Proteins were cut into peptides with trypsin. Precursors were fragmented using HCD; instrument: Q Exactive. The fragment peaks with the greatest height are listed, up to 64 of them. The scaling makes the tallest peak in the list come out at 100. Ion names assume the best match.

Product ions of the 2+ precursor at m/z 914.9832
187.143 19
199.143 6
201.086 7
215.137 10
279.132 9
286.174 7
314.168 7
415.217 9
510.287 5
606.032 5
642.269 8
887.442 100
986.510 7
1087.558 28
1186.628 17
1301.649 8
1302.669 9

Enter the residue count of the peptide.
17 residues.

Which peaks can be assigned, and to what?
887.442: y8+; 986.510: y9+ +V; 1087.558: y10+ +T; 1186.628: y11+ +V; 1301.649: y12+ +D; 215.137: b2+ +TL; 286.174: b3+ +A; 415.217: b4+ +E; 510.287: b5-H2O+; 187.143: a2+; 201.086: internal AE; 314.168: internal LAE; 642.269: internal PINSDD

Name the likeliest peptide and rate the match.
#1 TLAELDVTVPINSDDVK (confidence 0.99)

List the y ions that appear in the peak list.
y8, y9, y10, y11 and y12.

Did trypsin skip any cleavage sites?
No missed sites.